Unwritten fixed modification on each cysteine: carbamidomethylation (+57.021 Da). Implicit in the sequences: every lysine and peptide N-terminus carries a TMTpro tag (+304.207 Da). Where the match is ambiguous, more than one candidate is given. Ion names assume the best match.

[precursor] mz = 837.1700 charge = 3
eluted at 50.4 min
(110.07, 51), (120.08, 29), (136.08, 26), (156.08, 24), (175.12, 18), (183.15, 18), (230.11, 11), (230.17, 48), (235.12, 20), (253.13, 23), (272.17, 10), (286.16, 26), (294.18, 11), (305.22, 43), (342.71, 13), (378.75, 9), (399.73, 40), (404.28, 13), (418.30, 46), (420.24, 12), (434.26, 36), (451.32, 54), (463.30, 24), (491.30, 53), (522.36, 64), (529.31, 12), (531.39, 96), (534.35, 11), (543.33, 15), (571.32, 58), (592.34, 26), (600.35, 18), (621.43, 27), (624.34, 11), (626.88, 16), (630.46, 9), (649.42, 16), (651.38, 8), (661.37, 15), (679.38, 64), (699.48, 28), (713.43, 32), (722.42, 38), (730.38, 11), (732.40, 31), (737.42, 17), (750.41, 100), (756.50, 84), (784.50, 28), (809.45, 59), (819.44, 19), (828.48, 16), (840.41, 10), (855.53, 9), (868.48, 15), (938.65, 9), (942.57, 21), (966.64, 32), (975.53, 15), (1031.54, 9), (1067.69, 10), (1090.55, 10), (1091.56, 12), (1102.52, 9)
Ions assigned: 136.08: Y immonium | 305.22: cleaved tag | 418.30: b1 | 451.32: y1 | 522.36: y2 | 531.39: b2 | 621.43: y3 | 699.48: b4 | 756.50: b5 | 784.50: y4 | 855.53: y5 | 938.65: a7 | 942.57: y6 | 966.64: b7 | 1067.69: b8
Peptide: LIPAGPITQGTTISAYVAK
Confidence: 99%
Molecular formula: C103[13C]14H195N23[15N]4O32 | Calculated monoisotopic mass: 2508.4813 Da | Intensity explained: 33% | Observed mass: 2508.488 Da | Order taken from the database: P3-A4, P6-I7, Q9-I13

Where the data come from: The sample was prepared from Mus musculus. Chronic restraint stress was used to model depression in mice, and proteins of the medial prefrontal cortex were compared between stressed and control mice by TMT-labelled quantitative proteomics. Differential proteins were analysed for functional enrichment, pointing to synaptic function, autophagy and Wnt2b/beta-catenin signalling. Experimental condition: material: medial prefrontal cortex. Digestion: trypsin. Tandem mass spectra were obtained on Orbitrap Fusion Lumos.